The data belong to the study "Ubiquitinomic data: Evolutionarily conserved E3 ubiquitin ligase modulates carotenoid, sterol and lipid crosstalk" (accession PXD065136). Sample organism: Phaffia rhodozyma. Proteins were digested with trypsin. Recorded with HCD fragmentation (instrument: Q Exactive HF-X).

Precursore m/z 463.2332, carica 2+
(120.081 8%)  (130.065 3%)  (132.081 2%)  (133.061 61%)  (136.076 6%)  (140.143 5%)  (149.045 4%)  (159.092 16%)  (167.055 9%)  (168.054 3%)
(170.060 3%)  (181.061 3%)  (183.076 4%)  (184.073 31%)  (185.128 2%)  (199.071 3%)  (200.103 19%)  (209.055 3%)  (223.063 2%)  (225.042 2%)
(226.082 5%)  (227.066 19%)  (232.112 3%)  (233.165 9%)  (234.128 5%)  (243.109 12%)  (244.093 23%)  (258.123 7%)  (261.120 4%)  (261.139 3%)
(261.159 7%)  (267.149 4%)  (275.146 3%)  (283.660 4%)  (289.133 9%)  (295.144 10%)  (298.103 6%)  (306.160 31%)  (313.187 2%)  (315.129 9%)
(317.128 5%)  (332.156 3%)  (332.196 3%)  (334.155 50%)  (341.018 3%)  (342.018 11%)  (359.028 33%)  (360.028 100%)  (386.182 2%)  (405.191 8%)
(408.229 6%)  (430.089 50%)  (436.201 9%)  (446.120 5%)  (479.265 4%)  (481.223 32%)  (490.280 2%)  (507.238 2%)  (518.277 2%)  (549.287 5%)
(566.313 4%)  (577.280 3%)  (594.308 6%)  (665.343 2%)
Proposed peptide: WFFIAQN (almost certain)
Modifications: none | Monoisotopic mass: 924.4494 Da | Matched intensity: 38% | Cleavages seen: 5 of 6 | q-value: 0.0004 | Organism: Phaffia rhodozyma | Order not shown by the fragments: W1-F2
Peak labels: 120.081 -> imm F; 133.061 -> y(1); 159.092 -> imm W; 243.109 -> y(2)-H2O; 244.093 -> y(2)-NH3; 261.120 -> y(2); 306.160 -> a(2); 313.187 -> internal IAQ; 315.129 -> y(3)-NH3; 332.156 -> y(3); 332.196 -> internal FIA; 334.155 -> b(2); 408.229 -> internal FFI; 479.265 -> internal FFIA; 481.223 -> b(3); 566.313 -> a(4); 594.308 -> b(4); 665.343 -> b(5)